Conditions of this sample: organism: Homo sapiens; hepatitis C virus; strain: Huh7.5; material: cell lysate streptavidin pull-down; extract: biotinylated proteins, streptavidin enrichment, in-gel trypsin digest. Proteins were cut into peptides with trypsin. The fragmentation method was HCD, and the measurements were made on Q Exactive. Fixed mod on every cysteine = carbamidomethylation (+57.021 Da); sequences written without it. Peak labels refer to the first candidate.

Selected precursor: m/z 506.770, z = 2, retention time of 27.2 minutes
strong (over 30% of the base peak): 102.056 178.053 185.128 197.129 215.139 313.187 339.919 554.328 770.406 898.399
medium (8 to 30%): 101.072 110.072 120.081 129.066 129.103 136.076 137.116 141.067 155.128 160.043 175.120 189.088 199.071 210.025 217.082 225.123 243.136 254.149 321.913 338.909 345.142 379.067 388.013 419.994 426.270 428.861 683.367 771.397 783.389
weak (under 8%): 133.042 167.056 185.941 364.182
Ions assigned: 185.128 is y1, 313.187 is y2, 426.270 is y3, 554.328 is y4, 683.367 is y5, 770.406 is y6, 243.136 is b2, 225.123 is b2-H2O, 102.056 is a1, 215.139 is a2, 189.088 is SE-CO internal, 199.071 is SE-H2O internal, 217.082 is SE internal, 345.142 is SEQ internal, 101.072 is Q immonium
Candidate sequences: {"ELSEQIQR(+10.01)": "confident, 99%"}
Modified residues: a heavy SILAC label on R8; Chemical formula: C35[13C]6H71N9[15N]4O16; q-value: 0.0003; From protein: Ezrin (EZR, P15311)